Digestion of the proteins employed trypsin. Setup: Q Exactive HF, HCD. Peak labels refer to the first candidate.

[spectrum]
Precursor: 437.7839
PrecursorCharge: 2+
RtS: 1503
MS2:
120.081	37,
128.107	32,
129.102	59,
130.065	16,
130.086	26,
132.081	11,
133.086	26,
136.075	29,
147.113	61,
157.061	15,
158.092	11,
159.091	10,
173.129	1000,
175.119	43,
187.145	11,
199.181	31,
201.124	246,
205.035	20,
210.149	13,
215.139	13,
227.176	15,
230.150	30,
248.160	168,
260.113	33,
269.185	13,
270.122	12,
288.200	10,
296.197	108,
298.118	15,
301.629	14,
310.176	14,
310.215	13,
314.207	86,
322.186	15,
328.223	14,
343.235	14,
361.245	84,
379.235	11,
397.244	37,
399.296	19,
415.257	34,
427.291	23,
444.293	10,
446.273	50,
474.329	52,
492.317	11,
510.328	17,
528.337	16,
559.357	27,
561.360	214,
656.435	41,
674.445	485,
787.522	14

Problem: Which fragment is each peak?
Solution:
147.11: y1 +K
248.16: y2 +T
361.25: y3 +L
474.33: y4 +L
561.36: y5 +S
674.45: y6 +L
787.52: y7 +L
201.12: b2 +SL
314.21: b3 +L
129.10: y1-H2O
130.09: y1-NH3
230.15: y2-H2O
343.24: y3-H2O
656.44: y6-H2O
296.20: b3-H2O
173.13: a2
187.15: int(LT-CO)
199.18: int(LL-CO)
215.14: int(LT)
227.18: int(LL)
310.22: int(LLT-H2O)
328.22: int(LLT)
415.26: int(SLLT)
427.29: int(LLSL)

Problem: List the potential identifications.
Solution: SLLSLLTK (99%)

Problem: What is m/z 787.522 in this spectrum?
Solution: m/z 787.522, ion y7, the last 7 residues (LLSLLTK), charge 1+.

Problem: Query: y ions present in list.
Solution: y1, y2, y3, y4, y5, y6 and y7.

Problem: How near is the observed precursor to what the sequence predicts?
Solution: Taking 437.7840 as the calculated m/z, the error equals -0.3 ppm.